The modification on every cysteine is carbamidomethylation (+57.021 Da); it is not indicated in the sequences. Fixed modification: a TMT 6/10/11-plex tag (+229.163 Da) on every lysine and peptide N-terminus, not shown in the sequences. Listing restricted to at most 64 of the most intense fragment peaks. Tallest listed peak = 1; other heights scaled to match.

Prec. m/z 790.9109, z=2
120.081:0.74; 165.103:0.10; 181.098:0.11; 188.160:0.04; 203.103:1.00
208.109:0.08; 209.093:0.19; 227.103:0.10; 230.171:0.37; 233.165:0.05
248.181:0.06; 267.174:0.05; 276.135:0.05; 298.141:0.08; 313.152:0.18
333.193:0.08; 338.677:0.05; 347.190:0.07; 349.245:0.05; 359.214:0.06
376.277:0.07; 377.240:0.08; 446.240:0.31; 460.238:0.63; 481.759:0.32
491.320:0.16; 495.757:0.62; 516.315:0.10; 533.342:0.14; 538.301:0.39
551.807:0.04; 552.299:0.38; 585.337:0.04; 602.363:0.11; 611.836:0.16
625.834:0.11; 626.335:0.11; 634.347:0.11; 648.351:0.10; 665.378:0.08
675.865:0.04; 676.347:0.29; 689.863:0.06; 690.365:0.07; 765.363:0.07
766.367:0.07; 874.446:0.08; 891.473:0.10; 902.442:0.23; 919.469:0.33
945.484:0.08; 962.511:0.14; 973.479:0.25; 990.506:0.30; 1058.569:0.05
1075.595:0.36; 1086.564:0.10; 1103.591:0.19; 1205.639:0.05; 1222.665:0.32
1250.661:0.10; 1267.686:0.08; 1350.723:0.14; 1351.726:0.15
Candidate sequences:
1. FRCPEALFQPS (0.50)
2. FRCPEAIFQPS (0.50)
Measured neutral mass: 1579.807 Da
What each peak is (first sequence):
120.081  Imm-F
203.103  y2+
209.093  internal PE-H2O
227.103  internal PE
230.171  tag ion
276.135  internal FQ
298.141  internal PEA
313.152  y3-H2O+
349.245  a1+
377.240  b1+
460.238  b5++
495.757  b6++
516.315  b2-NH3+
533.342  b2+
552.299  b7++
625.834  b8++
626.335  b8++ isotope
665.378  a3+
676.347  b3-NH3+
689.863  b9++
690.365  b9++ isotope
891.473  a5+
902.442  b5-NH3+
919.469  b5+
962.511  a6+
973.479  b6-NH3+
990.506  b6+
1075.595  a7+
1086.564  b7-NH3+
1103.591  b7+
1222.665  a8+
1250.661  b8+

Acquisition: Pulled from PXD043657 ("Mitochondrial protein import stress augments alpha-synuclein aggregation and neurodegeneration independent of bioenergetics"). Sample species: Mus musculus. The sample: material: spinal cord, Triton X-100 insoluble fraction; extract: 0.5% Triton X-100 insoluble fraction. Proteins were proteolysed with trypsin. Source instrument: Orbitrap Fusion Lumos.